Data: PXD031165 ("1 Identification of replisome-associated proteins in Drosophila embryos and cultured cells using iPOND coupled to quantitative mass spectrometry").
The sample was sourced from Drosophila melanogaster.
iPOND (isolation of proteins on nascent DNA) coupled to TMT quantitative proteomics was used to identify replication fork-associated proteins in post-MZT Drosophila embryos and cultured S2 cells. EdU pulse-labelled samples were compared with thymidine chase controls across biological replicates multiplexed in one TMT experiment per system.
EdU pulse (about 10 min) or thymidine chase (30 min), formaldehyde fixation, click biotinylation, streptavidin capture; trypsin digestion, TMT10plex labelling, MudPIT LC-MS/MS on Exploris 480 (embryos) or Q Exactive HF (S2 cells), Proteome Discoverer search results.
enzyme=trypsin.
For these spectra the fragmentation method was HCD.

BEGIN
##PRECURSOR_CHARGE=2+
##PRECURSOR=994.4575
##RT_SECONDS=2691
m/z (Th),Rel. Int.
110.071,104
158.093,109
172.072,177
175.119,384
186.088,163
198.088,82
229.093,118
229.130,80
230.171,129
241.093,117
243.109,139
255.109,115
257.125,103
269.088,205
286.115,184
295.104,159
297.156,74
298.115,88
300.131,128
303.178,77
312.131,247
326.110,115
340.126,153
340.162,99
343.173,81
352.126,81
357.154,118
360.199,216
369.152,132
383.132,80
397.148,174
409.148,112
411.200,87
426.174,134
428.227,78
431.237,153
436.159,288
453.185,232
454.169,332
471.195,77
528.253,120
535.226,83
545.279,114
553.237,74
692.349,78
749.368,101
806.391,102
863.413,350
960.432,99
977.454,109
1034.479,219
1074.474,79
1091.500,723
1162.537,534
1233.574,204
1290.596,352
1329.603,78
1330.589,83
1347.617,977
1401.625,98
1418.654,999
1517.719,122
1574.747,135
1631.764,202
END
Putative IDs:
#1 NGGGAGGVAGGAAGGNGGGFNAGGAR 0.99
Monoisotopic mass: 1986.9005 Da | Explained intensity: 79% | Backbone bonds with an ion: 23 of 25 | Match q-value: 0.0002 | Order not shown by the fragments: N1-G2, G24-A25
Assignments: y1-NH3 (158.09), b2 (172.07), y1 (175.12), int. NA (186.09), b3 (229.09), y2-NH3 (229.13), int. NAG (243.11), int. AGGA (257.13), b4-NH3 (269.09), b4 (286.12), int. AGGN (300.13), y3 (303.18), b5-NH3 (340.13), y4-NH3 (343.17), b5 (357.15), y4 (360.20), b6-NH3 (397.15), y5 (431.24), b7-H2O (453.19), b7-NH3 (454.17), b7 (471.20), y6-NH3 (528.25), y6 (545.28), b8-NH3 (553.24), y7 (692.35), y8 (749.37), y9 (806.39), y10 (863.41), y11-NH3 (960.43), y11 (977.45), y12 (1034.48), y13-NH3 (1074.47), y13 (1091.50), y14 (1162.54), y15 (1233.57), y16 (1290.60), y17-NH3 (1330.59), y17 (1347.62), y18-NH3 (1401.63), y18 (1418.65), y19 (1517.72), y20 (1574.75), y21 (1631.76)